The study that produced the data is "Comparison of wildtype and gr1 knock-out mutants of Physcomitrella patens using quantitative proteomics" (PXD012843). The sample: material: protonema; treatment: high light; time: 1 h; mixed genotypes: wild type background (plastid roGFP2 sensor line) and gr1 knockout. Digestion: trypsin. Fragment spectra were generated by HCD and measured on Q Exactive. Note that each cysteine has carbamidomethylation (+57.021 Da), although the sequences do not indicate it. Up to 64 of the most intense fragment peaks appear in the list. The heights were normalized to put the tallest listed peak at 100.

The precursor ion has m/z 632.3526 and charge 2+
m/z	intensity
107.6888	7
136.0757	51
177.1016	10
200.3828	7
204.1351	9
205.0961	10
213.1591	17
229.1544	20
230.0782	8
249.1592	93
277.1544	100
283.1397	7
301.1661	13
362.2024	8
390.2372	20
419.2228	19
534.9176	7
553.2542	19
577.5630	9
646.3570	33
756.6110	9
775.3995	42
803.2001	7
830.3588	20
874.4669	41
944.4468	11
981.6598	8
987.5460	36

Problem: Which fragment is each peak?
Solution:
362.20: y4+
419.22: y5+
646.36: y8+
775.40: y9+
874.47: y10+
987.55: y11+
277.15: b2+
390.24: b3+
249.16: a2+
213.16: int IV
136.08: Imm-Y

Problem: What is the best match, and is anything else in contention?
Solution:
- LYIVEGGIGAGSK: 0.99

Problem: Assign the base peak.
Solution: m/z 277.1544 corresponds to b2+, i.e. the first 2 residues (LY), charge 1+.

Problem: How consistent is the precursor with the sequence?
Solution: That is an error of +2.8 ppm, since the calculated m/z is 632.3508.

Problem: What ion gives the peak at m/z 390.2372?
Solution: m/z: 390.2372 | Ion: b3+ | Description: the first 3 residues (LYI), charge 1+

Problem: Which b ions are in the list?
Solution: b2 and b3.